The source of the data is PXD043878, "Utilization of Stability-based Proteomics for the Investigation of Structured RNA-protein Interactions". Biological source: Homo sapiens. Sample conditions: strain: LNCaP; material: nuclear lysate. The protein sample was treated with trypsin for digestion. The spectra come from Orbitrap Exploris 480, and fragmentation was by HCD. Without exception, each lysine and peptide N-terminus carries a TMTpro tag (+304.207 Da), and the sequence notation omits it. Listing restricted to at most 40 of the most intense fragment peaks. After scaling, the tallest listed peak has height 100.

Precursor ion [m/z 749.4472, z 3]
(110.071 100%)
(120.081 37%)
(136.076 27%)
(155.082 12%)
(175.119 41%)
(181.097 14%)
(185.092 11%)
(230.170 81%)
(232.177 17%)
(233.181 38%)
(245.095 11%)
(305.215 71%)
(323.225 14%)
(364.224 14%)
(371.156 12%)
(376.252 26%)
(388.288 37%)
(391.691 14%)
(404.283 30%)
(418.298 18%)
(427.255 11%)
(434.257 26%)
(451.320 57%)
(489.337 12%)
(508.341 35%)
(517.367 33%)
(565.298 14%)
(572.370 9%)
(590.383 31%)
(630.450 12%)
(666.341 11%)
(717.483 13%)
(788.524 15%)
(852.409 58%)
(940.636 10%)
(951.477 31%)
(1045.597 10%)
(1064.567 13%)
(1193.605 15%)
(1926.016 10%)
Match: EMTADVIELKGK (very strong)
PTMs: only the fixed ones | Monoisotopic mass: 2245.3173 Da | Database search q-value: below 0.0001 | Protein match: Isoleucine--tRNA ligase, mitochondrial (IARS2, Q9NSE4) | Species: Homo sapiens | Precursor neutral mass: 2245.320 Da | Order not fixed by the main ion series: A4-D5
What each peak is:
451.320: y_1
508.341: y_2
940.636: y_3
434.257: b_1
565.298: b_2
666.341: b_3
852.409: b_5
951.477: b_6
1064.567: b_7
1193.605: b_8
788.524: internal IELK
305.215: whole tag